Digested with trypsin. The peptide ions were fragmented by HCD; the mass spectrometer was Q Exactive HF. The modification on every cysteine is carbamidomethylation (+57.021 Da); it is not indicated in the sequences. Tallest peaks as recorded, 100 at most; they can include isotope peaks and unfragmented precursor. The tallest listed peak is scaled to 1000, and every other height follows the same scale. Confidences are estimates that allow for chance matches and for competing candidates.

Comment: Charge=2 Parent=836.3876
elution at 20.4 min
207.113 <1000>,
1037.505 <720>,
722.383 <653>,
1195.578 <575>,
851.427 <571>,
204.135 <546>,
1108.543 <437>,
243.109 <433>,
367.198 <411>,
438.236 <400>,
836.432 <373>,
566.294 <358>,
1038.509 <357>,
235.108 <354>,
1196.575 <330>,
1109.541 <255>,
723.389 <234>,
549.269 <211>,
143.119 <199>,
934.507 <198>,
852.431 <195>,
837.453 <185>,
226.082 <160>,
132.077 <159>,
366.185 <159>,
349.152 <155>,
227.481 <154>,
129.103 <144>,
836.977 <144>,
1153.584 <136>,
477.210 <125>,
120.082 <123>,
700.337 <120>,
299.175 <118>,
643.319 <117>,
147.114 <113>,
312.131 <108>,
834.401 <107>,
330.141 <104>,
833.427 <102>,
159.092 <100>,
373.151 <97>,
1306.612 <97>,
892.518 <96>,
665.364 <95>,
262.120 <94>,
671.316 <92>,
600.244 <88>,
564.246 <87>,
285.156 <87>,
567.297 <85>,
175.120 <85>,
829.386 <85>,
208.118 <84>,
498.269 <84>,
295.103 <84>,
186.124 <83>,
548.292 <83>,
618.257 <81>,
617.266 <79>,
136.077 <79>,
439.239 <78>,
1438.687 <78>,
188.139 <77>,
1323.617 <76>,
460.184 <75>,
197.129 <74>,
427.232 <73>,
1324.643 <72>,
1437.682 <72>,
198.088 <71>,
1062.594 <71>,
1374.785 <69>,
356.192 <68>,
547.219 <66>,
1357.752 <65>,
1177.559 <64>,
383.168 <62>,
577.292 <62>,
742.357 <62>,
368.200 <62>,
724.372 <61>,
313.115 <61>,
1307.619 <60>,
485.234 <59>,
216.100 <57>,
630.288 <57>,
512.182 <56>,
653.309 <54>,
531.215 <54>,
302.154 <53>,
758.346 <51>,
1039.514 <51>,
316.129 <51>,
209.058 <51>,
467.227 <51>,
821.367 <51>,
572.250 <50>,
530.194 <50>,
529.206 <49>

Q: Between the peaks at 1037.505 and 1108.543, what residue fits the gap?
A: A difference of 71.038 is observed; it matches alanine (A), residue mass 71.037.

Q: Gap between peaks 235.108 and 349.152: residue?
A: The gap is 114.044, which matches asparagine (N), residue mass 114.043.

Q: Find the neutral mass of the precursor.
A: In daltons, 1670.761, from (m/z − 1.00728) × 2.

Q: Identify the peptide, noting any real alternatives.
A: {"SFNQSAWEGVQAYGK": 0.99}

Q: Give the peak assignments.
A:
120.082 → imm F
129.103 → y1-H2O
136.077 → imm Y
147.114 → y1
159.092 → imm W
186.124 → y2-H2O
198.088 → QS-H2O internal
204.135 → y2
207.113 → a2
208.118 → a2 isotope
216.100 → QS internal
235.108 → b2
243.109 → NQ internal
262.120 → FN internal
285.156 → GVQ internal
299.175 → VQA internal
312.131 → NQS-H2O internal
316.129 → WE internal
330.141 → NQS internal
349.152 → b3
356.192 → GVQA internal
367.198 → y3
368.200 → y3 isotope
373.151 → WEG internal
438.236 → y4
439.239 → y4 isotope
460.184 → b4-NH3
477.210 → b4
547.219 → b5-NH3
549.269 → y5-NH3
564.246 → b5
566.294 → y5
567.297 → y5 isotope
617.266 → b6-H2O
618.257 → b6-NH3
653.309 → y12-H2O 2+
665.364 → y6
722.383 → y7
723.389 → y7 isotope
821.367 → b7
834.401 → y8-NH3
851.427 → y8
852.431 → y8 isotope
1037.505 → y9
1038.509 → y9 isotope
1039.514 → y9 2nd isotope
1108.543 → y10
1109.541 → y10 isotope
1177.559 → y11-H2O
1195.578 → y11
1196.575 → y11 isotope
1306.612 → y12-NH3
1307.619 → y12-NH3 isotope
1437.682 → y13
1438.687 → y13 isotope

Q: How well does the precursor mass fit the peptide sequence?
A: The computed m/z is 836.3917; the error is therefore -4.9 ppm.